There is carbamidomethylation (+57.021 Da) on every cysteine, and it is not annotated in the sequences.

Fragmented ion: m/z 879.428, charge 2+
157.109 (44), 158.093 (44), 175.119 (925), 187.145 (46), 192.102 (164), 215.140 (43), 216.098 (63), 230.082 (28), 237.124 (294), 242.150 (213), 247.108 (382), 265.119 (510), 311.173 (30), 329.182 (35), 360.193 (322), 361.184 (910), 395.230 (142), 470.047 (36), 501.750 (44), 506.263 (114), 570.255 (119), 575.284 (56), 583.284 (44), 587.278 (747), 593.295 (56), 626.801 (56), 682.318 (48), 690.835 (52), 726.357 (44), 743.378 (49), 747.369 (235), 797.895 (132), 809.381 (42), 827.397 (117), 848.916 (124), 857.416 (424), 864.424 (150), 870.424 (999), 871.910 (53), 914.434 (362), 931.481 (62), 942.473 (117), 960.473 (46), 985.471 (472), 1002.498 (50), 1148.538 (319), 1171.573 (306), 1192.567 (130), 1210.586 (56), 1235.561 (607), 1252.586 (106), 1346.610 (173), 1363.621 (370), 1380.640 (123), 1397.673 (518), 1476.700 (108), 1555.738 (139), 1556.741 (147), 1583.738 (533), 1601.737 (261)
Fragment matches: y1 175.119, y3 361.184, y5 587.278, y6 743.378, y9 1002.498, y9^2 501.750, y10^2 583.284, y11 1252.586, y11^2 626.801, y12 1380.640, y12^2 690.835, y13^2 747.369, y14^2 797.895, b2 265.119, b4 506.263, b5 593.295, b7 827.397, b8 914.434, b10 1171.573, b12 1397.673, b14 1583.738, y1-H2O 157.109, y1-NH3 158.093, y5-NH3 570.255, y6-NH3 726.357, y9-NH3 985.471, y10-NH3 1148.538, y11-NH3 1235.561, y12-NH3 1363.621, y12-NH3^2 682.318, y13-NH3 1476.700, b2-H2O 247.108, b3-H2O 360.193, b5-H2O 575.284, b7-H2O 809.381, a2 237.124, a14 1555.738, parent-H2O^2 870.424, int(TI-CO) 187.145, int(TI) 215.140, int(QS) 216.098, int(IQ) 242.150, int(IQS-H2O) 311.173, int(IQS) 329.182, a14 M+1 1556.741
Candidates, best first: {"YTIQSYASTRPEGER": "99%"}
PTMs: none
Elemental formula: C75H116N22O27
Calculated monoisotopic mass: 1756.8380 Da
Explained intensity: 85%
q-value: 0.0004
Observed mass: 1756.841 Da
Order not fixed by the main ion series: P11-E12, G13-E14

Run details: Proteolytic enzyme: trypsin. The mass spectrometer used for acquisition was Q Exactive.